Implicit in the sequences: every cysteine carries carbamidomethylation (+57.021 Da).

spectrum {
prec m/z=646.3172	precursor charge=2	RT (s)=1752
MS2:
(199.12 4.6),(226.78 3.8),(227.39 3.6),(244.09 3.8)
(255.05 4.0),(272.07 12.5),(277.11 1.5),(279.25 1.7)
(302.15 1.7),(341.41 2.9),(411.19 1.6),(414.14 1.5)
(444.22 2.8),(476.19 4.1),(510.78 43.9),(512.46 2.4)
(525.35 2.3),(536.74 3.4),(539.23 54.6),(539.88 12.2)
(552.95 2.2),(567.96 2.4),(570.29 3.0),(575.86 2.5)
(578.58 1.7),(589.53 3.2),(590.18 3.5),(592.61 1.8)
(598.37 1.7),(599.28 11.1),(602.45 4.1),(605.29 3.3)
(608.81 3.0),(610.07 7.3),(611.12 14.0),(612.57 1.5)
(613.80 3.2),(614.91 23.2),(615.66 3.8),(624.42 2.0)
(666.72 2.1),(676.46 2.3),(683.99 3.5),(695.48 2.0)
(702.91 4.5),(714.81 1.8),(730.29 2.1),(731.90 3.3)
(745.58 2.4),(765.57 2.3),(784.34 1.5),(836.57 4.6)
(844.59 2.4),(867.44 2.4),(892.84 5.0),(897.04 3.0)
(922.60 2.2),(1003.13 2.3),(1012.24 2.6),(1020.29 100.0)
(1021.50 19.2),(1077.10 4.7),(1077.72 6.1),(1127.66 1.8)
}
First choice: unidentified
Measured neutral mass: 1290.620 Da

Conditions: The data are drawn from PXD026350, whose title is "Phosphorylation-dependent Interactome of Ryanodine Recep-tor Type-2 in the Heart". The sample material stems from Mus musculus. Conditions of this sample: material: heart ventricle lysate. Peptides were generated by digestion with trypsin. The measurements used LTQ Orbitrap Discovery as the mass spectrometer and CID for fragmentation. Fragment masses are of low resolution, good to about 0.5 m/z.